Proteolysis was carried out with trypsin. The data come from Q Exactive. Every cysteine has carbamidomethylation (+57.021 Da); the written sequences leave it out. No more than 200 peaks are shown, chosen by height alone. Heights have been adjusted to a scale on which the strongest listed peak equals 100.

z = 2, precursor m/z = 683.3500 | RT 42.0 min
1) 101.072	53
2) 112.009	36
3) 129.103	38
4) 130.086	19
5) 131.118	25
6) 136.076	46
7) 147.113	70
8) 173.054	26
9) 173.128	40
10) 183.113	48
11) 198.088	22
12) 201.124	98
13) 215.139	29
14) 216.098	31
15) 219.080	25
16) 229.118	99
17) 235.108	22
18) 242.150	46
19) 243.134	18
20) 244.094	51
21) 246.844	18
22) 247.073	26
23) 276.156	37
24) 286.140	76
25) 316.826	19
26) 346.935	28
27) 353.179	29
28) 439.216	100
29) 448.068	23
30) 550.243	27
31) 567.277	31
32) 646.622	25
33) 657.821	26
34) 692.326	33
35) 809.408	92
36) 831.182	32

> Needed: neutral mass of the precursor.
Mass (neutral) 1364.685 Da, computed as (m/z − 1.00728) × 2.

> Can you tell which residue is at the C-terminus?
Lysine [K].

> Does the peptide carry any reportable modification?
Modifications to report: none.

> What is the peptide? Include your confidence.
  LDGASIELQYEK: 99%

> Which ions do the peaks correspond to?
439.216 [y3] | 229.118 [b2] | 201.124 [a2] | 809.408 [y6] | 286.140 [b3] | 147.113 [y1] | 101.072 [immonium Q] | 244.094 [internal-DGA] | 136.076 [immonium Y] | 242.150 [internal-LQ] | 129.103 [y1-H2O] | 276.156 [y2] | 216.098 [internal-GAS] | 567.277 [y4] | 215.139 [internal-IE-CO] | 550.243 [y4-NH3] | 173.054 [internal-DG] | 198.088 [internal-GAS-H2O] | 130.086 [y1-NH3] | 243.134 [internal-IE]

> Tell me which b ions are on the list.
b2 and b3.

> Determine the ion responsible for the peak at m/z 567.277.
The ion at m/z 567.277 is y4, corresponding to the last 4 residues (QYEK), charge 1+.